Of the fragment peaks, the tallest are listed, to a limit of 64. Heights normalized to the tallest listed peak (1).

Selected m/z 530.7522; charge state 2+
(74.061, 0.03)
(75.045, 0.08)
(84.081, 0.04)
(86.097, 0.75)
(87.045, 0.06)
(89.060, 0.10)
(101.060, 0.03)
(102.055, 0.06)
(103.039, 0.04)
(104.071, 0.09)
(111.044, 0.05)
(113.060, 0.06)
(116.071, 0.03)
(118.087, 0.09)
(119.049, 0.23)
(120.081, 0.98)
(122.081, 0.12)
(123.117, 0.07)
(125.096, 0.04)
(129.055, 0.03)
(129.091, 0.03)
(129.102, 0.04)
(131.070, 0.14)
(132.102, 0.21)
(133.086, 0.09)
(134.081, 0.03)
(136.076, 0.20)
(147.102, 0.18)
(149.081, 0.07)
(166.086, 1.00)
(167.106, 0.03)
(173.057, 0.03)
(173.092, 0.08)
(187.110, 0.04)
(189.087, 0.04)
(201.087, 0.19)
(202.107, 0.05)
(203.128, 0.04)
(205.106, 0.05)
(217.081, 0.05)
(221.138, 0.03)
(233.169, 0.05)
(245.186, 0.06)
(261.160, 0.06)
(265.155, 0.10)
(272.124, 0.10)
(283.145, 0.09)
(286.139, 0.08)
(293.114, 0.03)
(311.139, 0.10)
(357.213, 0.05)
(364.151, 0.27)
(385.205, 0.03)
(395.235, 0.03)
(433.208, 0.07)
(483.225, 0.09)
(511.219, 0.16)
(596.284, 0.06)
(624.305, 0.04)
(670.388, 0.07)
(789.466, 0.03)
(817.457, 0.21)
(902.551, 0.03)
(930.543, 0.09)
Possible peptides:
#1 AEYFIGDVF [confident]
Calculated mass: 1059.4913 Da
Precursor error: -1.4 ppm
Bond coverage: 6 of 8
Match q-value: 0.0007
Protein match: Exportin-6 (XPO6, Q96QU8)
Location: 568-576
Precursor neutral mass: 1059.490 Da
Residues whose order the peaks leave open: A1-E2, G6-D7
Interpreted peaks:
(74.061, 0.03) (none)
(75.045, 0.08) (none)
(84.081, 0.04) (none)
(86.097, 0.75) (L/I immonium)
(87.045, 0.06) (none)
(89.060, 0.10) (none)
(101.060, 0.03) (none)
(102.055, 0.06) (E immonium)
(103.039, 0.04) (none)
(104.071, 0.09) (none)
(111.044, 0.05) (none)
(113.060, 0.06) (none)
(116.071, 0.03) (none)
(118.087, 0.09) (none)
(119.049, 0.23) (none)
(120.081, 0.98) (F immonium)
(122.081, 0.12) (none)
(123.117, 0.07) (none)
(125.096, 0.04) (none)
(129.055, 0.03) (none)
(129.091, 0.03) (none)
(129.102, 0.04) (none)
(131.070, 0.14) (none)
(132.102, 0.21) (none)
(133.086, 0.09) (none)
(134.081, 0.03) (none)
(136.076, 0.20) (Y immonium)
(147.102, 0.18) (none)
(149.081, 0.07) (none)
(166.086, 1.00) (y(1))
(167.106, 0.03) (none)
(173.057, 0.03) (internal-GD)
(173.092, 0.08) (a(2))
(187.110, 0.04) (none)
(189.087, 0.04) (none)
(201.087, 0.19) (b(2))
(202.107, 0.05) (none)
(203.128, 0.04) (none)
(205.106, 0.05) (none)
(217.081, 0.05) (none)
(221.138, 0.03) (none)
(233.169, 0.05) (none)
(245.186, 0.06) (none)
(261.160, 0.06) (internal-FI)
(265.155, 0.10) (y(2))
(272.124, 0.10) (internal-GDV)
(283.145, 0.09) (internal-YF-28)
(286.139, 0.08) (internal-IGD)
(293.114, 0.03) (internal-EY)
(311.139, 0.10) (internal-YF)
(357.213, 0.05) (none)
(364.151, 0.27) (b(3))
(385.205, 0.03) (internal-IGDV)
(395.235, 0.03) (none)
(433.208, 0.07) (internal-FIGD)
(483.225, 0.09) (a(4))
(511.219, 0.16) (b(4))
(596.284, 0.06) (none)
(624.305, 0.04) (b(5))
(670.388, 0.07) (none)
(789.466, 0.03) (none)
(817.457, 0.21) (none)
(902.551, 0.03) (none)
(930.543, 0.09) (none)

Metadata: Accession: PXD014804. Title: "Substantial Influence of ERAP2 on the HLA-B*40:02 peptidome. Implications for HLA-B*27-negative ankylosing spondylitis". The sample material stems from Homo sapiens. Experimental condition: strain: HMy2.C1R transfected with HLA-B*40:02; material: B lymphoblastoid cells; extract: HLA class I-bound peptides (W6/32 immunoaffinity, acid elution). No enzymatic digestion preceded the measurement of these peptides. Instrument: Q Exactive; fragmentation: HCD.